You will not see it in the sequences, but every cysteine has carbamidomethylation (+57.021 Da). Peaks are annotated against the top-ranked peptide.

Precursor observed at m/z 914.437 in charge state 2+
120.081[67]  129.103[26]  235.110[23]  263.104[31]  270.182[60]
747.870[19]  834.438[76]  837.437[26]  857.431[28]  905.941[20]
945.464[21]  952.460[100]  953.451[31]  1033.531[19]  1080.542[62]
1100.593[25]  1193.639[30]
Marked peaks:
- 837.437: y6
- 952.460: y7 +D
- 1193.639: y9 +LK
- 747.870: y12^2 +DGE
- 263.104: b2 +DF
- 235.110: a2
- 120.081: imm(F)
Peptide call: DFADGELKDELFCIR
Confidence in the match: 0.90
PTMs: only the fixed ones | Elemental formula: C80H122N20O27S | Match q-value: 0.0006 | Neutral mass: 1826.859 Da | Order not shown by the fragments: D1-F2, D4-E6, L7-K8, E10-R15

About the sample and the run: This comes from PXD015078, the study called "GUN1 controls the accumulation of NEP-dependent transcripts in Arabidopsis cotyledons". Origin (species): Arabidopsis thaliana. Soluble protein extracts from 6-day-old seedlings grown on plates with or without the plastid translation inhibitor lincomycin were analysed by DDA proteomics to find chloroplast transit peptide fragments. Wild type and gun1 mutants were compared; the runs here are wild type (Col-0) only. Conditions of this sample: strain: Col-0; genotype: wild type; material: seedlings (cotyledons); treatment: lincomycin; time: 6 days after sowing; extract: soluble protein fraction. Proteins were proteolysed with trypsin. Measured on Q Exactive.